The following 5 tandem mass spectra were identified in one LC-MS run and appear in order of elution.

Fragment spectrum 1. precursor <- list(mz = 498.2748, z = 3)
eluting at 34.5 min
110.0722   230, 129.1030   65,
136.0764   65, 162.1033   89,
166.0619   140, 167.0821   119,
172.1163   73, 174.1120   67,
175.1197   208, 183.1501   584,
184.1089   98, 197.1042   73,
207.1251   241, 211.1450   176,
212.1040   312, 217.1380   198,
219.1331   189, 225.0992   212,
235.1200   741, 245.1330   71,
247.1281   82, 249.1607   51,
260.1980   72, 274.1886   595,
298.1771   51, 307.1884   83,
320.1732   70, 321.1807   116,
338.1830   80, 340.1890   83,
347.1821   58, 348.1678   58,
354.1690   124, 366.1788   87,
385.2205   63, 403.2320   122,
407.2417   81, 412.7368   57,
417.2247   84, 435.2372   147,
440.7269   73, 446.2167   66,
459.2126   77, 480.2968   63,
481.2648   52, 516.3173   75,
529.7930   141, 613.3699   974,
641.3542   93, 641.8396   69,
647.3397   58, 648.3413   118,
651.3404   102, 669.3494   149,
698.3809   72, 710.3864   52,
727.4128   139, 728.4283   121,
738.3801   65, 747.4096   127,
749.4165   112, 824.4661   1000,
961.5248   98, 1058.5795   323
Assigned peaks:
824.4661	y7+
613.3699	y5+
235.1200	HP internal
274.1886	y2+
183.1501	a2+
1058.5795	y9+
212.1040	PN internal
207.1251	HP-CO internal
110.0722	imm(H)
225.0992	SH internal
175.1197	y1+
211.1450	b2+
669.3494	b6+
435.2372	b4+
529.7930	y9++
727.4128	y6+
403.2320	y3+
651.3404	b6-H2O+
961.5248	y8+
184.1089	PN-CO internal
641.3542	a6+
417.2247	b4-H2O+
340.1890	PIE internal
307.1884	y5++
407.2417	a4+
338.1830	LSH internal
459.2126	SHPH internal
516.3173	y4+
440.7269	b8++
197.1042	SH-CO internal
698.3809	y12++
320.1732	LSH-H2O internal
641.8396	y11++
446.2167	PHPN internal
385.2205	y3-H2O+
412.7368	y7++
481.2648	y8++
710.3864	y6-NH3+
298.1771	b3+
Candidate sequences:
1) PLSHPHPNPIEVR (confidence 99%)

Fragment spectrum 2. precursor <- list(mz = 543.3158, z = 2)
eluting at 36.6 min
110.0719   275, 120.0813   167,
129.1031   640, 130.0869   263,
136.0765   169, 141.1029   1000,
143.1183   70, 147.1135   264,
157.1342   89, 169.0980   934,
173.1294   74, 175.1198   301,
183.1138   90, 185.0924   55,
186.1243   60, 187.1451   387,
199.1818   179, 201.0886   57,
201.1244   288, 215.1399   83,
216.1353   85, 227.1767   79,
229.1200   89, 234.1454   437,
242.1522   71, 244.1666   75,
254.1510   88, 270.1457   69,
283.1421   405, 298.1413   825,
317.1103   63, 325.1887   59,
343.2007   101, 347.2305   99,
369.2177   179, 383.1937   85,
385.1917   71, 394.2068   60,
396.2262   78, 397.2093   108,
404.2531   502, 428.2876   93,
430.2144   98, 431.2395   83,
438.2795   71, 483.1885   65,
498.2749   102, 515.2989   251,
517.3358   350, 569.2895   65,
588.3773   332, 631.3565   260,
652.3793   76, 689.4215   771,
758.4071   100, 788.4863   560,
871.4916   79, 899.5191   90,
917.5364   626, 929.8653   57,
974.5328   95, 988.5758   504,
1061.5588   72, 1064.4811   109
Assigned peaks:
141.1029	a2+
169.0980	b2+
298.1413	b3+
689.4215	y7+
129.1031	y1-H2O+
917.5364	y9+
788.4863	y8+
988.5758	y10+
404.2531	y4+
234.1454	y2+
517.3358	y5+
588.3773	y6+
201.1244	VT internal
147.1135	y1+
130.0869	y1-NH3+
369.2177	a4+
397.2093	b4+
343.2007	TALG internal
347.2305	y3+
899.5191	y9-H2O+
183.1138	VT-H2O internal
229.1200	EV internal
216.1353	y2-H2O+
173.1294	VT-CO internal
242.1522	ALG internal
270.1457	a3+
569.2895	b6+
201.0886	AE internal
Candidate sequences:
1) PAEVTALGISK (confidence 99%)

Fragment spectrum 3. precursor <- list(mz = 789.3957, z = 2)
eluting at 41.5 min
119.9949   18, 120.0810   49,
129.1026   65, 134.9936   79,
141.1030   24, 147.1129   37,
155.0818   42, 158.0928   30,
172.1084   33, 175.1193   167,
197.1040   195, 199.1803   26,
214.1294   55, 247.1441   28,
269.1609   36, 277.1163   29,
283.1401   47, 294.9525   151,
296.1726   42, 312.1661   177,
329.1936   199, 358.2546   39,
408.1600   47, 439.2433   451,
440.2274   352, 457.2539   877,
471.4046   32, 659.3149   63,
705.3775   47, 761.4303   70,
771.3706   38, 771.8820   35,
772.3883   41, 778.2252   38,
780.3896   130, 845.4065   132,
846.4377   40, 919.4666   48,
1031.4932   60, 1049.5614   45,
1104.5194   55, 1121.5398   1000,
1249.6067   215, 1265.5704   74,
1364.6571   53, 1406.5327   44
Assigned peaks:
1121.5398	b10+
457.2539	y4+
439.2433	y4-H2O+
440.2274	y4-NH3+
1249.6067	b11+
329.1936	y3+
197.1040	b2-NH3+
312.1661	y3-NH3+
175.1193	y1+
845.4065	y8+
780.3896	p-H2O++
1265.5704	y11+
659.3149	y6+
1031.4932	y9+
1104.5194	b10-NH3+
214.1294	b2+
1364.6571	y12+
120.0810	imm(F)
919.4666	b8+
283.1401	QPG internal
296.1726	b3-NH3+
155.0818	PG internal
158.0928	y1-NH3+
247.1441	VF internal
Candidate sequences:
1) GRVFSWSVSDQPGR (confidence 90%)

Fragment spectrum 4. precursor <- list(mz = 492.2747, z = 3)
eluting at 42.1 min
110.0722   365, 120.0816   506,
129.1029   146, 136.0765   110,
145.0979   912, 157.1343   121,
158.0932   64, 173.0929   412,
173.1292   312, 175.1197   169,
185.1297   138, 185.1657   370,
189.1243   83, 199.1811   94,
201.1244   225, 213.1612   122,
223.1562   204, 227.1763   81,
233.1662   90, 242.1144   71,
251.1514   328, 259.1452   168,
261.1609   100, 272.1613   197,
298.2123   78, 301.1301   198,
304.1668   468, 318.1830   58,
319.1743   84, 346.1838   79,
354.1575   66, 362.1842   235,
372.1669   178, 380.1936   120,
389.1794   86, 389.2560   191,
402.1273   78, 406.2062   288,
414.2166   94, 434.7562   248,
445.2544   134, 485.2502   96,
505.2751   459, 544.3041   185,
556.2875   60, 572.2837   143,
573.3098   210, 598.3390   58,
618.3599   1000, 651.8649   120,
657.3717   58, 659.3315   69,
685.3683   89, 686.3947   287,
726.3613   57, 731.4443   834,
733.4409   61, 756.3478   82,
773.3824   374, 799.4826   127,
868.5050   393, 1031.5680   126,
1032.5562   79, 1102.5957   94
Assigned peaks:
618.3599	y6+
145.0979	a2+
731.4443	y7+
505.2751	y5+
173.0929	b2+
868.5050	y8+
185.1657	IV-CO internal
110.0722	imm(H)
251.1514	HI internal
173.1292	SL-CO internal
406.2062	y4+
434.7562	y8++
201.1244	SL internal
223.1562	HI-CO internal
301.1301	YH internal
272.1613	ASL internal
372.1669	AYH internal
175.1197	y1+
185.1297	LA internal
1031.5680	y9+
213.1612	IV internal
157.1343	LA-CO internal
651.8649	y12++
136.0765	imm(Y)
485.2502	LAYH internal
199.1811	II-CO internal
1102.5957	y10+
414.2166	YHI internal
389.1794	y4-NH3+
319.1743	y3+
227.1763	II internal
242.1144	b3-H2O+
158.0932	y1-NH3+
726.3613	b7-H2O+
Candidate sequences:
1) TASLAYHIIVSGSR (confidence 99%)

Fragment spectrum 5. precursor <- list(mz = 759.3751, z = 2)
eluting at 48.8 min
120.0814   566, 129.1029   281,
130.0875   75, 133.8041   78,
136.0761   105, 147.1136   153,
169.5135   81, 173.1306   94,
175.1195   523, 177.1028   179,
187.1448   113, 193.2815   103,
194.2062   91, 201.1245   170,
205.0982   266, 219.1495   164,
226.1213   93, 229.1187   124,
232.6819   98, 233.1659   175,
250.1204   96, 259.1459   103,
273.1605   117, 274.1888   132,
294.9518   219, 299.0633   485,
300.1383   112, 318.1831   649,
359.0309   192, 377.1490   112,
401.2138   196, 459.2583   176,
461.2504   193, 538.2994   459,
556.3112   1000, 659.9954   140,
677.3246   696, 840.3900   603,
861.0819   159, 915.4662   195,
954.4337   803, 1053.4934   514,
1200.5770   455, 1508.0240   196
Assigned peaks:
954.4337	y8+
677.3246	y6+
318.1831	b3+
840.3900	y7+
120.0814	imm(F)
175.1195	y1+
1053.4934	y9+
1200.5770	y10+
205.0982	b2+
461.2504	y4+
177.1028	a2+
136.0761	imm(Y)
Candidate sequences:
1) GFIFVNYSEGQTR (confidence 99%)

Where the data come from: Organism: Homo sapiens. Peptide fragmentation: HCD.